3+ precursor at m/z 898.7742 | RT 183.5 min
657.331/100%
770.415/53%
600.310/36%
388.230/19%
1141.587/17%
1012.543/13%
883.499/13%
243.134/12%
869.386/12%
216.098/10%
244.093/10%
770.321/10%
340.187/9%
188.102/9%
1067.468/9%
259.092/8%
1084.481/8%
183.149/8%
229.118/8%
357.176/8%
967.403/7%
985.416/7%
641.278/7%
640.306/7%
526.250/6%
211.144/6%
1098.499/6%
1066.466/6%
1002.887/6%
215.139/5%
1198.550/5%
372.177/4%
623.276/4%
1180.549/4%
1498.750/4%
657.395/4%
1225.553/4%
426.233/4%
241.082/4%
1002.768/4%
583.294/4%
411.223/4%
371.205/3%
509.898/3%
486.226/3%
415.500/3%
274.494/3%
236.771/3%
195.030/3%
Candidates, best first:
1) NTPIEADDEVLDQLEEILGPDNVR (0.90)
Chemical formula: C114H184N30O45
Error: -0.9 ppm
Share of listed intensity explained: 82%
Source protein: DNA polymerase III subunit alpha (dnaE, Q8KE50)
Organism: Chlorobaculum tepidum
Order taken from the database: N1-T2, P3-I4, E5-E9, L11-L14, P20-D21, N22-R24
Peak identities:
657.331/100% [y6]
770.415/53% [y7]
600.310/36% [y5]
388.230/19% [y3]
1141.587/17% [y10]
1012.543/13% [y9]
883.499/13% [y8]
243.134/12% [internal IE]
869.386/12% [?]
216.098/10% [b2]
244.093/10% [internal DQ]
770.321/10% [?]
340.187/9% [internal PIE]
188.102/9% [a2]
1067.468/9% [?]
259.092/8% [internal EE]
1084.481/8% [b10]
183.149/8% [internal PI-CO]
229.118/8% [internal EV]
357.176/8% [internal LDQ]
967.403/7% [b9-H2O]
985.416/7% [b9]
641.278/7% [internal PIEADD]
640.306/7% [y6-NH3]
526.250/6% [internal PIEAD]
211.144/6% [internal PI]
1098.499/6% [?]
1066.466/6% [b10-H2O]
1002.887/6% [?]
215.139/5% [internal IE-CO]
1198.550/5% [?]
372.177/4% [internal LEE]
623.276/4% [?]
1180.549/4% [?]
1498.750/4% [?]
657.395/4% [?]
1225.553/4% [?]
426.233/4% [b4]
241.082/4% [internal EE-H2O]
1002.768/4% [?]
583.294/4% [?]
411.223/4% [internal PIEA]
371.205/3% [y3-NH3]
509.898/3% [?]
486.226/3% [y4-NH3]
415.500/3% [?]
274.494/3% [?]
236.771/3% [?]
195.030/3% [?]

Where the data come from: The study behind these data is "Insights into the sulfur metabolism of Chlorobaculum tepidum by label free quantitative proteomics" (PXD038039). Sample origin: Chlorobaculum tepidum TLS. The sample: material: whole cell lysate; time: 40 hours post incubation. Proteolytic enzyme: trypsin. Fragmentation technique: HCD.